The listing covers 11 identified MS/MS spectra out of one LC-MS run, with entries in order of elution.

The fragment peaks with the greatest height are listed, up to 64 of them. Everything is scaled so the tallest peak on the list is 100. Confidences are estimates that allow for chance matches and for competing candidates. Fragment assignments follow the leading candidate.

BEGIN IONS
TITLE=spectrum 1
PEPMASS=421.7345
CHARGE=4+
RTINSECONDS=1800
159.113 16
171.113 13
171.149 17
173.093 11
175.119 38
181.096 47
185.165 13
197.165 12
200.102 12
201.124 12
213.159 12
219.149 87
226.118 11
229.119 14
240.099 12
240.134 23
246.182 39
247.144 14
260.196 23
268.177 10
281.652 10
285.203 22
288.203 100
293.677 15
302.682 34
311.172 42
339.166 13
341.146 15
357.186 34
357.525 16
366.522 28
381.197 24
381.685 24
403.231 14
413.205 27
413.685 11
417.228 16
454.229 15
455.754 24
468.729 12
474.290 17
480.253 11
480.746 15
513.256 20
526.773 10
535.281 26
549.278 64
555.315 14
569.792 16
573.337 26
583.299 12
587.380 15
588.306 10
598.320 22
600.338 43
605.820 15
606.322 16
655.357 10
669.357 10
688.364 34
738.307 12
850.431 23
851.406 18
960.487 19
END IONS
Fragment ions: 246.182 = y2 +VK | 474.290 = y4 +VE | 587.380 = y5 +L | 285.203 = b2 +RK | 381.197 = b6++ | 960.487 = b8 +QA | 480.746 = b8++ | 549.278 = b9++ +H | 366.522 = b9+++ | 605.820 = b10++ +L | 655.357 = b11++ +V | 480.253 = b12+++ +E | 268.177 = b2-NH3 | 417.228 = precursor-H2O++++ | 606.322 = b10++ M+1
Best match: RKPSYEQAHLVEVK (prob. 0.99)

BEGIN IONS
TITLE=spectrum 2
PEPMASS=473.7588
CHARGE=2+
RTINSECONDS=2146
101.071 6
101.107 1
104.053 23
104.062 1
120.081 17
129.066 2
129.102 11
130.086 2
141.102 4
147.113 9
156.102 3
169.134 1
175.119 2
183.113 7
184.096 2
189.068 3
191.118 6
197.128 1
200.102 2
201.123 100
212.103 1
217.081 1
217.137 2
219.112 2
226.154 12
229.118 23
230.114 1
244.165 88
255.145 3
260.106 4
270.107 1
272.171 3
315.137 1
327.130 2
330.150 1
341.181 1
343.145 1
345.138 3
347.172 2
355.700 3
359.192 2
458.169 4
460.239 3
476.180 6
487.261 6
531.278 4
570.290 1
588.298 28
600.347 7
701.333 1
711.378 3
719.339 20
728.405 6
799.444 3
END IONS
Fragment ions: 175.119 = y1 +R | 272.171 = y2 +P | 487.261 = y4 +TN | 600.347 = y5 +L | 728.405 = y6 +Q | 799.444 = y7 +A | 219.112 = b2 +FA | 347.172 = b3 +Q | 255.145 = y2-NH3 | 711.378 = y6-NH3 | 355.700 = y6-H2O++ | 191.118 = a2 | 101.071 = imm. Q | 120.081 = imm. F
Best match: FAQLTNPR (prob. 0.90)
Another precursor seems to contribute: DLMGATDPK (2+), giving 147.113 = y1 | 229.118 = b2 | 244.165 = y2 | 359.192 = y3 | 460.239 = y4 | 531.278 = y5 | 588.298 = y6 | 719.339 = y7

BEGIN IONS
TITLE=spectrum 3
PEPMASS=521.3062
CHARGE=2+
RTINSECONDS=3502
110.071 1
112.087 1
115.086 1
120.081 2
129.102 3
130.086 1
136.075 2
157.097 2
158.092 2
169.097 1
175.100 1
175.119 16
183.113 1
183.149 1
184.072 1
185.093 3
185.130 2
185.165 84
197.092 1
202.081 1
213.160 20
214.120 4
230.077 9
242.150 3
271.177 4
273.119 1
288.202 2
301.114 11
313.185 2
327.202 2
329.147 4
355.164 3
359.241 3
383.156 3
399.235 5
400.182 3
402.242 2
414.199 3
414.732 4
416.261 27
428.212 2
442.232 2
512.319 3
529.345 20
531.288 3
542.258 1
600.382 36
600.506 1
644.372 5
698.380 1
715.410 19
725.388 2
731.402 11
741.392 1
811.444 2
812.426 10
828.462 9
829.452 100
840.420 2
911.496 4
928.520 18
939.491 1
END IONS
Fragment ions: 175.119 = y1 +R | 288.202 = y2 +L | 359.241 = y3 +A | 416.261 = y4 +G | 529.345 = y5 +I | 600.382 = y6 +A | 715.410 = y7 +D | 829.452 = y8 +N | 928.520 = y9 +V | 213.160 = b2 +IV | 327.202 = b3 +N | 442.232 = b4 +D | 158.092 = y1-NH3 | 271.177 = y2-NH3 | 399.235 = y4-NH3 | 512.319 = y5-NH3 | 698.380 = y7-NH3 | 811.444 = y8-H2O | 812.426 = y8-NH3 | 911.496 = y9-NH3 | 185.165 = a2 | 202.081 = ND-CO internal | 214.120 = VN internal | 230.077 = ND internal | 242.150 = AIG internal | 301.114 = NDA internal | 313.185 = AIGA internal | 329.147 = VND internal | 400.182 = VNDA internal | 414.199 = NDAI internal | 112.087 = imm. R-NH3
Best match: IVNDAIGALR (prob. 0.99)

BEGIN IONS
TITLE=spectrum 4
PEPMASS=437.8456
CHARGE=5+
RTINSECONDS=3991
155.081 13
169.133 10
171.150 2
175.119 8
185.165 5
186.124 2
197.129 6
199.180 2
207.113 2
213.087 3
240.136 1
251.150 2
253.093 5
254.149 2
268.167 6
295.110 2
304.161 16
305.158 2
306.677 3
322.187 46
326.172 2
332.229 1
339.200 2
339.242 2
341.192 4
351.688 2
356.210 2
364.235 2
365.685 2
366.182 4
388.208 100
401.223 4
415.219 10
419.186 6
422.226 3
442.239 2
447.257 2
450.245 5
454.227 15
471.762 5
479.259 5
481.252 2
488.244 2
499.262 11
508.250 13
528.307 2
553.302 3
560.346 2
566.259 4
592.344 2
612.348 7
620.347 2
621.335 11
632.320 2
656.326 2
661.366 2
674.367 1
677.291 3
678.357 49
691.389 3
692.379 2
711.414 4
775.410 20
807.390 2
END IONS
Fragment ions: 341.192 = y3 +HGK | 442.239 = y4 +T | 499.262 = y5 +G | 612.348 = y6 +I | 306.677 = y6++ | 711.414 = y7 +V | 356.210 = y7++ | 691.389 = y19+++ | 364.235 = b3 +LIH | 479.259 = b4 +D | 240.136 = b4++ | 592.344 = b5 +I | 661.366 = b18+++ | 186.124 = y2-H2O | 481.252 = y5-H2O | 199.180 = a2
Best match: LIHDIQDSKPDLVVIGTHGK (prob. 0.90)
Another precursor seems to contribute: VPGLADFR (2+), giving 175.119 = y1 | 197.129 = b2 | 254.149 = b3 | 322.187 = y2 | 508.250 = y4 | 553.302 = b6 | 621.335 = y5 | 678.357 = y6 | 775.410 = y7

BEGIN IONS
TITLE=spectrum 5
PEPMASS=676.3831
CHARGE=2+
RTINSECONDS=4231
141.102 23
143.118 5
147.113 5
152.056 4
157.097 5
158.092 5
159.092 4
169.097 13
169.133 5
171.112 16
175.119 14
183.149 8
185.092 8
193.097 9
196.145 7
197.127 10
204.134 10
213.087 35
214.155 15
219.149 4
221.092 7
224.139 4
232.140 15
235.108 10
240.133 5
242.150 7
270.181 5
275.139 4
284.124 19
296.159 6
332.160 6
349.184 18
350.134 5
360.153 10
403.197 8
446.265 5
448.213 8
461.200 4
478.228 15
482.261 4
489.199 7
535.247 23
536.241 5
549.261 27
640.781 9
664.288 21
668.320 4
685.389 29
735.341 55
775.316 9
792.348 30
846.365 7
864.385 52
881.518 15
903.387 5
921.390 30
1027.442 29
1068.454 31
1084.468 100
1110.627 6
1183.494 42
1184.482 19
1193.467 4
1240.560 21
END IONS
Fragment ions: 147.113 = y1 +K | 204.134 = y2 +G | 446.265 = y4 +LE | 685.389 = y7 +PAA | 881.518 = y9 +PV | 1110.627 = y12 +AGT | 242.150 = b2 +QL | 224.139 = b2-H2O | 296.159 = b3-NH3 | 214.155 = a2
Best match: QLAGTPVPAALEGK (prob. 0.90)
Another precursor seems to contribute: LGVGYEWAESSR (2+), giving 171.112 = b2 | 175.119 = y1 | 270.181 = b3 | 349.184 = y3 | 478.228 = y4 | 549.261 = y5 | 735.341 = y6 | 864.385 = y7 | 1084.468 = y9 | 1240.560 = y11

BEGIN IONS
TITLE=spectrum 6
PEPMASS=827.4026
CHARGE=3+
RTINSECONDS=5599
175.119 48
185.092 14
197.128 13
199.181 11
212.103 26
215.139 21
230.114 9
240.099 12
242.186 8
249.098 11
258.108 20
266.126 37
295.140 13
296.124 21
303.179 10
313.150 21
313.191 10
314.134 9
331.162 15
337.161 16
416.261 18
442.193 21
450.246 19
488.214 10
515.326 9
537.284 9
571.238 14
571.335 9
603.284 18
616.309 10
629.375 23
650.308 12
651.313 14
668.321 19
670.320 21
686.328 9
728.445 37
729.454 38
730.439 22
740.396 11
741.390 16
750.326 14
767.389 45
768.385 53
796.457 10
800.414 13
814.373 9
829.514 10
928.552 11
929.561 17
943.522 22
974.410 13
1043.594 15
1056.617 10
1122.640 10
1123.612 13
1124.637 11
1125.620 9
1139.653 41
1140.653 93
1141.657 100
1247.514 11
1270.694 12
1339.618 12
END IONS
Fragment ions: 175.119 = y1 +R | 603.284 = y5 | 750.326 = y6 +M(ox) | 215.139 = b2 +IT | 796.457 = b8 | 943.522 = b9 +F | 1056.617 = b10 +I | 974.410 = y8-CH4SO | 1247.514 = y11-CH4SO | 197.128 = b2-H2O
Best match: ITLKPGDAFILDSAC(cam)QM(ox)GNQER (prob. 0.90)
Another precursor seems to contribute: HQAISMVPSEQEPNTVVNVLQR (3+), giving 266.126 = b2 | 303.179 = y2 | 337.161 = b3 | 416.261 = y3 | 450.246 = b4 | 629.375 = y5 | 668.321 = b6 | 728.445 = y6 | 767.389 = b7 | 928.552 = y8 | 1139.653 = y10

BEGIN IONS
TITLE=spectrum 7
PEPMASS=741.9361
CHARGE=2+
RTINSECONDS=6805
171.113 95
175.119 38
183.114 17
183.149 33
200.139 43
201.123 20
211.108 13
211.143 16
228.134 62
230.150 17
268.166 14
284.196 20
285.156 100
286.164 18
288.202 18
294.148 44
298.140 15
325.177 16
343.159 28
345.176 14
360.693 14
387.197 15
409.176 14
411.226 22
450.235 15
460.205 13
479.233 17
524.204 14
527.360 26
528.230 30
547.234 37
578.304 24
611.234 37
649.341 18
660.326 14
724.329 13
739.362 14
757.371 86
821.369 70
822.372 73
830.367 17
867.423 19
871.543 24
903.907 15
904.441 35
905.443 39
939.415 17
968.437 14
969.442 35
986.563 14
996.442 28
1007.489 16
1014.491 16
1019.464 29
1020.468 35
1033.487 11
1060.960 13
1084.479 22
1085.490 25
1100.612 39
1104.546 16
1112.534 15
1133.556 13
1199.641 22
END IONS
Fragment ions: 175.119 = y1 +R | 288.202 = y2 +L | 871.543 = y9 | 986.563 = y10 +D | 1100.612 = y11 +N | 171.113 = b2 +IG | 284.196 = b3 +I
Best match: IGIVNDSALAVAALR (prob. 0.90)
Another precursor seems to contribute: GLNLDFPLSDDM(ox)K (2+), giving 285.156 = b3 | 294.148 = y2 | 409.176 = y3 | 524.204 = y4 | 611.234 = y5 | 821.369 = y7 | 968.437 = y8

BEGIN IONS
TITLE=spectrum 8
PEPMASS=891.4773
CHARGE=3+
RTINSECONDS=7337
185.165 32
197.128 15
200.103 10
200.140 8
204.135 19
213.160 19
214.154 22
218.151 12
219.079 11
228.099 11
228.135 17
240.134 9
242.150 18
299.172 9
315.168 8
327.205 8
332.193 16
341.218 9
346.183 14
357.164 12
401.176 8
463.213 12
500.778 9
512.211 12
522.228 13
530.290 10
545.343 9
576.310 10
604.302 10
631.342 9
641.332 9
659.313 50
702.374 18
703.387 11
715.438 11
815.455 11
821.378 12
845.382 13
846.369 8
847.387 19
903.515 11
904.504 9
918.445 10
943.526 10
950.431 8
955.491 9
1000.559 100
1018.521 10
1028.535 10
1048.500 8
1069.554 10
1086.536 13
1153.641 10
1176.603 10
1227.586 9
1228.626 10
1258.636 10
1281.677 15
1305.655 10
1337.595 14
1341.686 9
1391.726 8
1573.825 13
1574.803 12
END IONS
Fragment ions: 545.343 = y5 | 715.438 = y7 +AV | 903.515 = y9 +GM | 1000.559 = y10 +P | 500.778 = y10++ | 1391.726 = y13 +YEV | 213.160 = b2 +LV | 1153.641 = b11 | 1281.677 = b12 +Q | 1573.825 = b14 +YE | 1028.535 = y19-H2O++ | 185.165 = a2 | 242.150 = AVA internal | 341.218 = AVAV internal
Best match: LVADTVRPVMAQYEVPGMAVAVTVR (prob. 0.90)

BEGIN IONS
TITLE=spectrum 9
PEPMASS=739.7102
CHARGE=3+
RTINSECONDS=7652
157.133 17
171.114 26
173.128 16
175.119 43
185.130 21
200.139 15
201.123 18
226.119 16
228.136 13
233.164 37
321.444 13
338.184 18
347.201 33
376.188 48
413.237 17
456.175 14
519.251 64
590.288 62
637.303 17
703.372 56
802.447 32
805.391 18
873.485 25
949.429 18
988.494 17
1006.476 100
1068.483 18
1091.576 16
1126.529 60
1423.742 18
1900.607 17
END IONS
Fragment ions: 175.119 = y1 +R | 347.201 = y3 +AT | 519.251 = y5 +GD | 590.288 = y6 +A | 703.372 = y7 +L | 802.447 = y8 +V | 873.485 = y9 +A | 1091.576 = y11 +FA | 171.114 = b2 +LG | 413.237 = b4 +LE | 1126.529 = b12 | 157.133 = LA-CO internal | 185.130 = LA internal | 226.119 = PQ internal
Best match: LGLEPQSGSADAFAAVLAGDATR (prob. 0.90)

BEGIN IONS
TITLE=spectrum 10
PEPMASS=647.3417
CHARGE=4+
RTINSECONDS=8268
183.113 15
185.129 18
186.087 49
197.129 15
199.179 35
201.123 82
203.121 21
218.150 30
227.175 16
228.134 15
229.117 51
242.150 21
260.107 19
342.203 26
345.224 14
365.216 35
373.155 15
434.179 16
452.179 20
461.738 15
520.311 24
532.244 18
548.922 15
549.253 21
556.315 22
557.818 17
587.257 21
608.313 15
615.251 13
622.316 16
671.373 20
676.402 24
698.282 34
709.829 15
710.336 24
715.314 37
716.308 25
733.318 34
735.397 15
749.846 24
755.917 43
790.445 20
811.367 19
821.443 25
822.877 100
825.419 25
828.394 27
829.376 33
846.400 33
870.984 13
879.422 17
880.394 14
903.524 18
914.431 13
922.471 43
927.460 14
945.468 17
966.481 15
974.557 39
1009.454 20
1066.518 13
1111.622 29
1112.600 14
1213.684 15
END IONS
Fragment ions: 218.150 = y2 +AK | 365.216 = y3 +F | 183.113 = y3++ | 676.402 = y6 +PTL | 790.445 = y7 +N | 903.524 = y8 +I | 974.557 = y9 +A | 1111.622 = y10 +H | 556.315 = y10++ | 755.917 = y15++ | 821.443 = y16++ +M | 870.984 = y17++ +V | 733.318 = b7 | 846.400 = b8 +I | 945.468 = b9 +V | 201.123 = y2-NH3 | 452.179 = b5-NH3 | 715.314 = b7-H2O | 828.394 = b8-H2O | 829.376 = b8-NH3 | 927.460 = b9-H2O | 228.134 = GAV internal | 242.150 = AVA internal | 260.107 = MGA internal
Best match: QPADGYTIVMGAVATHAINPTLFAK (prob. 0.90)

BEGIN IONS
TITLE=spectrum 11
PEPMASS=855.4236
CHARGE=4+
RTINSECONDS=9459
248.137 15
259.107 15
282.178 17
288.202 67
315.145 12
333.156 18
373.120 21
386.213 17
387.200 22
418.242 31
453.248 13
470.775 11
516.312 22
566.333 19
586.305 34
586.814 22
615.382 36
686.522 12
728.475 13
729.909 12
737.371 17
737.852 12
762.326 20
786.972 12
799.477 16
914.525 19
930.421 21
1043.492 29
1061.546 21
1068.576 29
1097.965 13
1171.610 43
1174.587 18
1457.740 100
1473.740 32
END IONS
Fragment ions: 288.202 = y2 +IR | 516.312 = y4 +LD | 615.382 = y5 +V | 728.475 = y6 +L | 914.525 = y8 +DA | 1171.610 = y10 +PC(cam) | 586.305 = y10++ | 762.326 = b6 | 930.421 = b8 +PA | 1043.492 = b9 +L | 282.178 = PAL internal
Best match: TDHFFNPALLQSQFETLEEPC(cam)DALVLDIR (prob. 0.90)

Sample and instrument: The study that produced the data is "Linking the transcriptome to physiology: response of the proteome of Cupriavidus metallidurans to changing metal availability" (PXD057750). Sample source (organism): Cupriavidus metallidurans CH34. Sample details: medium: Tris-buffered mineral salt medium with sodium gluconate. Digestion protease: trypsin. Instrument used: Orbitrap Exploris 480. Fragmentation used: HCD.